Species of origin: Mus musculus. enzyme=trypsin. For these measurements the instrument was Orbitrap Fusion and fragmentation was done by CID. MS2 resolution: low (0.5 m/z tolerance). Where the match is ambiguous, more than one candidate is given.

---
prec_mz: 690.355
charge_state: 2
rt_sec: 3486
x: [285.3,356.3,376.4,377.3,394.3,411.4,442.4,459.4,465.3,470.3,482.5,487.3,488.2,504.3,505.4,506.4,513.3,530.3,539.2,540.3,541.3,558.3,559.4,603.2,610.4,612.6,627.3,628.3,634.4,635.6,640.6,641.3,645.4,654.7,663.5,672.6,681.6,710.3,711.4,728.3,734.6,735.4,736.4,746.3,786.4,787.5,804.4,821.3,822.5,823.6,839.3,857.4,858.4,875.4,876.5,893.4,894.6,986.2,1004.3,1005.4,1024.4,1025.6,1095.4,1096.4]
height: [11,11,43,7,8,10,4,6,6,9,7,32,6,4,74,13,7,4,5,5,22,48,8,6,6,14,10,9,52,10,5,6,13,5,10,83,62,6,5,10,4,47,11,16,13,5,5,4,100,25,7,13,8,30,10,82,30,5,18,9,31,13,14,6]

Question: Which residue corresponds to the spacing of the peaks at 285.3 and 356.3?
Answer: The gap is 71.0, which matches alanine (A), residue mass 71.0.

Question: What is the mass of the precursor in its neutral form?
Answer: Result 1378.695 Da; calc: (m/z − 1.00728) × 2.

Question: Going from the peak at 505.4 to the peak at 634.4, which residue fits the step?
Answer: Taking the difference yields 129.0, in agreement with glutamate (E), residue mass 129.0.

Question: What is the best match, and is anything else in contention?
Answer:
#1 VGQAMASTEEK[TMT6plex] - confident, 99%

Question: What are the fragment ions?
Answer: 285.3 b3, 356.3 b4, 376.4 y1, 377.3 y1 isotope, 470.3 b5-NH3, 487.3 b5, 488.2 b5 isotope, 505.4 y2, 506.4 y2 isotope, 530.3 a6, 540.3 b6-H2O, 541.3 b6-NH3, 558.3 b6, 559.4 b6 isotope, 612.6 y9++, 627.3 b7-H2O, 634.4 y3, 635.6 y3 isotope, 645.4 b7, 681.6 precursor-H2O++, 728.3 b8-H2O, 735.4 y4, 736.4 y4 isotope, 746.3 b8, 804.4 y5-H2O, 822.5 y5, 823.6 y5 isotope, 857.4 b9-H2O, 875.4 b9, 893.4 y6, 894.6 y6 isotope, 1004.3 b10, 1005.4 b10 isotope, 1024.4 y7, 1025.6 y7 isotope

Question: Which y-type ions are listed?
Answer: y1, y2, y3, y4, y5, y6, y7 and y9.

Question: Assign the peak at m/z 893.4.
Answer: The peak at m/z 893.4 comes from y6, that is, the last 6 residues (ASTEEK), charge 1+.

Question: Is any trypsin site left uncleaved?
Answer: No site was missed.

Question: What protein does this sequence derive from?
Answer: Dolichyl-diphosphooligosaccharide--protein glycosyltransferase subunit STT3A (Stt3a, P46978), residues 555 to 565.